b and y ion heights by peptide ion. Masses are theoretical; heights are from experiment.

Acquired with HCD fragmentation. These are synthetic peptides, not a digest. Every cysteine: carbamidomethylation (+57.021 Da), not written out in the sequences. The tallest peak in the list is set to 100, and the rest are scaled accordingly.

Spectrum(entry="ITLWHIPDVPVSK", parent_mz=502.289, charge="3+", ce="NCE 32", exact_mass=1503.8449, peakList=[(147.113, 6, "y1"), (215.139, 19, "b2"), (215.637, 2, "y4²⁺"), (234.145, 22, "y2"), (326.184, 4, "b5²⁺"), (333.213, 2, "y3"), (371.211, 12, "y7²⁺"), (430.266, 51, "y4"), (496.282, 14, "y9²⁺"), (529.334, 30, "y5"), (589.322, 14, "y10²⁺"), (644.361, 6, "y6"), (645.864, 8, "y11²⁺"), (651.361, 34, "b5"), (696.388, 23, "y12²⁺"), (741.414, 100, "y7"), (764.445, 2, "b6"), (854.498, 25, "y8"), (976.525, 1, "b8"), (991.557, 12, "y9"), (1177.636, 2, "y10")])

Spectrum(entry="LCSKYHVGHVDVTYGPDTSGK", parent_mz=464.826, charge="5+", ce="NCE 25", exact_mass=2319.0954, peakList=[(147.113, 16, "y1"), (196.611, 7, "y4²⁺"), (204.134, 22, "y2"), (274.122, 14, "b2"), (291.166, 39, "y3"), (302.650, 90, "y6²⁺"), (331.161, 19, "y7²⁺"), (392.214, 67, "y4"), (395.189, 5, "b6²⁺"), (432.877, 32, "b11³⁺"), (444.723, 3, "b7²⁺"), (465.899, 45, "b12³⁺"), (499.582, 69, "b13³⁺"), (507.241, 94, "y5"), (512.751, 4, "y10²⁺"), (541.764, 11, "b9²⁺"), (553.936, 7, "b14³⁺"), (572.944, 38, "b15³⁺"), (591.298, 17, "b10²⁺"), (604.294, 42, "y6"), (605.294, 15, "b16³⁺"), (648.811, 41, "b11²⁺"), (661.315, 11, "y7"), (698.346, 49, "b12²⁺"), (748.869, 100, "b13²⁺"), (830.401, 6, "b14²⁺"), (858.912, 7, "b15²⁺")])

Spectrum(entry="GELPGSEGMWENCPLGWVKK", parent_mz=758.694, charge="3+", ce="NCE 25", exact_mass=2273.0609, peakList=[(147.113, 4, "y1"), (187.071, 22, "b2"), (275.208, 3, "y2"), (300.155, 8, "b3"), (374.276, 2, "y3"), (560.355, 2, "y4"), (617.377, 2, "y5"), (774.379, 2, "y12²⁺"), (802.889, 2, "y13²⁺"), (827.514, 8, "y7"), (867.411, 2, "y14²⁺"), (910.927, 4, "y15²⁺"), (939.437, 10, "y16²⁺"), (987.964, 100, "y17²⁺"), (1044.506, 4, "y18²⁺"), (1416.709, 2, "y11")])

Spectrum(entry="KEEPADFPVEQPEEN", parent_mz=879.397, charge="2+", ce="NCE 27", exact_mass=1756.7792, peakList=[(133.061, 3, "y1"), (258.145, 1, "b2"), (262.103, 10, "y2"), (387.187, 11, "b3"), (391.146, 2, "y3"), (457.716, 3, "b8²⁺"), (488.199, 100, "y4"), (555.277, 4, "b5"), (571.772, 2, "b10²⁺"), (616.257, 9, "y5"), (635.801, 5, "b11²⁺"), (670.304, 19, "b6"), (684.328, 3, "b12²⁺"), (745.300, 2, "y6"), (748.849, 4, "b13²⁺"), (813.370, 7, "b14²⁺"), (817.373, 39, "b7"), (844.368, 1, "y7"), (914.425, 2, "b8"), (941.421, 23, "y8"), (1013.494, 19, "b9"), (1088.490, 5, "y9"), (1142.536, 17, "b10"), (1270.595, 42, "b11"), (1371.606, 2, "y12"), (1496.690, 2, "b13")])

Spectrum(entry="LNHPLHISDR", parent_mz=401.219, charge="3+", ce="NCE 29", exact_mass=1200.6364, peakList=[(175.119, 83, "y1"), (228.134, 14, "b2"), (314.164, 59, "y5²⁺"), (356.698, 19, "b6²⁺"), (365.193, 17, "b3"), (370.706, 12, "y6²⁺"), (377.178, 73, "y3"), (419.233, 92, "y7²⁺"), (487.762, 61, "y8²⁺"), (490.262, 100, "y4"), (544.783, 60, "y9²⁺"), (627.321, 24, "y5"), (712.389, 13, "b6"), (740.405, 17, "y6"), (837.458, 64, "y7")])

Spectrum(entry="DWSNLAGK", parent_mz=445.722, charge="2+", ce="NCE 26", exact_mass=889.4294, peakList=[(147.113, 2, "y1"), (204.134, 10, "y2"), (275.171, 11, "y3"), (302.114, 15, "b2"), (388.208, 1, "y7²⁺"), (388.255, 5, "y4"), (389.146, 1, "b3"), (502.298, 9, "y5"), (503.188, 1, "b4"), (589.330, 100, "y6"), (616.273, 1, "b5"), (687.310, 1, "b6"), (775.410, 1, "y7")])

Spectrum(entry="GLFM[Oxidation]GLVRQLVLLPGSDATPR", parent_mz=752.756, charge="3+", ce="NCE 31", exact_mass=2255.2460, peakList=[(171.113, 2, "b2"), (175.119, 2, "y1"), (272.172, 3, "y2"), (318.181, 3, "b3"), (373.219, 1, "y3"), (400.698, 29, "y8²⁺"), (444.257, 11, "y4"), (445.749, 2, "b8²⁺"), (457.241, 3, "y9²⁺"), (465.217, 1, "b4"), (509.779, 13, "b9²⁺"), (522.238, 1, "b5"), (566.321, 21, "b10²⁺"), (615.855, 11, "b11²⁺"), (635.322, 1, "b6"), (646.315, 3, "y6"), (672.397, 4, "b12²⁺"), (703.337, 11, "y7"), (734.391, 2, "b7"), (761.939, 1, "y14²⁺"), (800.390, 100, "y8"), (811.473, 2, "y15²⁺"), (890.492, 2, "b8"), (896.526, 4, "y17²⁺"), (913.474, 10, "y9"), (970.043, 2, "y18²⁺"), (1018.550, 5, "b9"), (1026.558, 11, "y10"), (1043.578, 3, "y19²⁺"), (1125.626, 3, "y11"), (1131.634, 7, "b10"), (1230.703, 8, "b11"), (1343.787, 7, "b12"), (1456.871, 7, "b13")])

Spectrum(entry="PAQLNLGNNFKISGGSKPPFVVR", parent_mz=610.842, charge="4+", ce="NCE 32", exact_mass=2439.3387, peakList=[(169.097, 19, "b2"), (175.119, 9, "y1"), (274.187, 2, "y2"), (297.156, 35, "b3"), (309.192, 13, "y5²⁺"), (357.719, 100, "y6²⁺"), (373.256, 2, "y3"), (410.240, 8, "b4"), (421.766, 2, "y7²⁺"), (457.942, 2, "y13³⁺"), (493.793, 1, "y9²⁺"), (506.965, 1, "y14³⁺"), (520.324, 5, "y4"), (522.303, 5, "y10²⁺"), (524.283, 9, "b5"), (544.979, 1, "y15³⁺"), (565.819, 16, "y11²⁺"), (582.993, 2, "y16³⁺"), (599.322, 2, "b11²⁺"), (602.000, 10, "y17³⁺"), (608.664, 4, "b18³⁺"), (617.377, 41, "y5"), (622.362, 16, "y12²⁺"), (637.367, 6, "b6"), (639.695, 7, "y18³⁺"), (677.709, 10, "y19³⁺"), (686.409, 9, "y13²⁺"), (690.037, 1, "b20³⁺"), (699.380, 3, "b13²⁺"), (714.430, 55, "y6"), (756.402, 2, "b15²⁺"), (758.090, 4, "y21³⁺"), (759.943, 3, "y14²⁺"), (781.769, 3, "y22³⁺"), (799.918, 2, "b16²⁺"), (808.431, 3, "b8"), (816.965, 2, "y15²⁺"), (863.965, 4, "b17²⁺"), (873.986, 3, "y16²⁺"), (902.497, 12, "y17²⁺"), (922.474, 2, "b9"), (959.039, 4, "y18²⁺"), (1016.060, 5, "y19²⁺"), (1043.600, 2, "y10"), (1069.542, 2, "b10"), (1072.602, 2, "y20²⁺"), (1130.632, 3, "y11"), (1243.716, 1, "y12")])

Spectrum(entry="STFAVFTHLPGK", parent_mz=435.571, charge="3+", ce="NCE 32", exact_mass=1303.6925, peakList=[(147.113, 17, "y1"), (189.087, 41, "b2"), (204.134, 22, "y2"), (276.169, 10, "y5²⁺"), (301.187, 100, "y3"), (326.692, 11, "y6²⁺"), (336.155, 3, "b3"), (400.227, 27, "y7²⁺"), (407.193, 2, "b4"), (414.271, 27, "y4"), (449.761, 19, "y8²⁺"), (485.279, 18, "y9²⁺"), (551.330, 15, "y5"), (558.814, 4, "y10²⁺"), (652.378, 29, "y6"), (799.446, 38, "y7"), (898.515, 13, "y8"), (969.552, 5, "y9")])

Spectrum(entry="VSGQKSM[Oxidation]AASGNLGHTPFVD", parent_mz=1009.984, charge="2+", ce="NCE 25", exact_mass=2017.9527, peakList=[(187.108, 5, "b2"), (372.188, 19, "b4"), (477.234, 90, "y4"), (500.283, 12, "b5"), (578.282, 25, "y5"), (587.315, 9, "b6"), (715.341, 8, "y6"), (721.346, 16, "b15²⁺"), (734.350, 6, "b7"), (771.870, 63, "b16²⁺"), (772.362, 42, "y7"), (805.387, 9, "b8"), (824.393, 16, "y16²⁺"), (876.424, 16, "b9"), (885.446, 14, "y8"), (893.931, 43, "b18²⁺"), (916.933, 23, "y18²⁺"), (943.465, 100, "b19²⁺"), (960.449, 17, "y19²⁺"), (963.456, 9, "b10"), (1056.511, 11, "y10"), (1134.521, 5, "b12"), (1143.543, 18, "y11"), (1214.580, 11, "y12"), (1247.605, 9, "b13"), (1285.617, 8, "y13"), (1304.626, 5, "b14"), (1441.685, 13, "b15"), (1519.685, 12, "y15"), (1542.733, 26, "b16")])

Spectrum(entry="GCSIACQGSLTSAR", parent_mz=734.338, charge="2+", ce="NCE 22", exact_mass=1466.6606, peakList=[(175.119, 10, "y1"), (218.059, 17, "b2"), (246.156, 10, "y2"), (305.091, 23, "b3"), (333.188, 27, "y3"), (418.175, 17, "b4"), (434.236, 29, "y4"), (489.213, 19, "b5"), (490.235, 6, "y9²⁺"), (525.753, 6, "y10²⁺"), (547.320, 14, "y5"), (582.296, 10, "y11²⁺"), (625.812, 29, "y12²⁺"), (634.352, 14, "y6"), (649.243, 10, "b6"), (691.373, 58, "y7"), (705.827, 3, "y13²⁺"), (777.302, 16, "b7"), (819.432, 36, "y8"), (834.323, 5, "b8"), (921.355, 4, "b9"), (979.463, 77, "y9"), (1034.439, 9, "b10"), (1050.500, 100, "y10"), (1135.487, 8, "b11"), (1163.584, 11, "y11"), (1222.519, 2, "b12"), (1250.616, 16, "y12"), (1293.556, 2, "b13")])